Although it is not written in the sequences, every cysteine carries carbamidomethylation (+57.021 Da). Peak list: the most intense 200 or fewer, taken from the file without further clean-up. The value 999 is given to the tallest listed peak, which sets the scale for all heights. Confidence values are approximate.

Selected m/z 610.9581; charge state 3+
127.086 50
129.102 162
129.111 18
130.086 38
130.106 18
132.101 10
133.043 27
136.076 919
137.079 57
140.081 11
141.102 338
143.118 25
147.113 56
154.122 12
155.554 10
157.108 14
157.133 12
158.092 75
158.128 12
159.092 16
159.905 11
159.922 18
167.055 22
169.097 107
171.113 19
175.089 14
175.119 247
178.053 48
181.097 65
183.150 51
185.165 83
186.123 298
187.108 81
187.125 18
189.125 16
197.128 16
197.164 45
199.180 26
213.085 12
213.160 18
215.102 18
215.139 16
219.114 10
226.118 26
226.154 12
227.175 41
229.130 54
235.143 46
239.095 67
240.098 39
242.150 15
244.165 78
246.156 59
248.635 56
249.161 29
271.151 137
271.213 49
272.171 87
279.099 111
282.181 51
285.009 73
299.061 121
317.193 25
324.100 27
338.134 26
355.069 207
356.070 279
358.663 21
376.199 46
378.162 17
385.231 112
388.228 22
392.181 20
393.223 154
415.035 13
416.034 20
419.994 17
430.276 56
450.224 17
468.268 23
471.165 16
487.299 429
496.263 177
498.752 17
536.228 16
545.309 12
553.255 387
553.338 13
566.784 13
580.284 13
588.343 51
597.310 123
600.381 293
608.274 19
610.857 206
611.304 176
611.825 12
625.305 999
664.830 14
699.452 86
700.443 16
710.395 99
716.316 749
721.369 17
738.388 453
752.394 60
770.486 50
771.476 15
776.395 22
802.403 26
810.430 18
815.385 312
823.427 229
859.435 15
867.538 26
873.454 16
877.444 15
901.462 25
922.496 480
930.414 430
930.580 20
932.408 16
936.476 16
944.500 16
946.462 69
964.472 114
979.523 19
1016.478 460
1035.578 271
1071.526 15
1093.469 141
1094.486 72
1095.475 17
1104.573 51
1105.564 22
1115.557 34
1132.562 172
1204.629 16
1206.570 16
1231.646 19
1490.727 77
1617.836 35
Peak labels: 175.119 [y1+ +R]; 246.156 [y2+ +A]; 393.223 [y3+ +F]; 553.255 [y4+ +C]; 716.316 [y5+ +Y]; 358.663 [y5++]; 815.385 [y6+ +V]; 930.414 [y7+ +D]; 1093.469 [y8+ +Y]; 1206.570 [y9+ +L]; 271.151 [b2+ +RN]; 496.263 [b4+ +PQ]; 248.635 [b4++]; 625.305 [b5+ +E]; 738.388 [b6+ +L]; 1016.478 [b8+ +YD]; 1115.557 [b9+ +V]; 157.108 [y1-H2O+]; 158.092 [y1-NH3+]; 229.130 [y2-NH3+]; 376.199 [y3-NH3+]; 536.228 [y4-NH3+]; 608.274 [b5-NH3+]; 721.369 [b6-NH3+]; 129.111 [a1+]; 468.268 [a4+]; 597.310 [a5+]; 710.395 [a6+]; 187.108 [int DV-CO]; 215.102 [int DV]; 219.114 [int FA]; 226.118 [int PQ]; 279.099 [int YD]; 324.100 [int YC]; 392.181 [int LYD]; 133.043 [imm. C(cam)]; 136.076 [imm. Y]; 137.079 [imm. Y 13C]
Plausible peptides:
1. RNPQELYDVYCFAR (almost certain)
Modifications: only the fixed ones | Molecular formula: C81H119N23O24S | Monoisotopic mass: 1829.8519 Da | Mass error: +0.3 ppm | Matched intensity: 50% | Backbone bonds with an ion: 11 of 13 | Protein match: Neurocan core protein (NCAN, O14594) | Position in protein: 243-256 | Taxon: Homo sapiens | Neutral mass: 1829.852 Da

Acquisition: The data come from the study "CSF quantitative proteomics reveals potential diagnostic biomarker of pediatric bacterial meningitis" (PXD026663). This one is from Homo sapiens. Sample conditions: material: cerebrospinal fluid. The proteins underwent trypsin digestion. Acquisition instrument: Q Exactive. Multiply charged fragments may be listed at their singly charged m/z, since the data were charge-deconvoluted.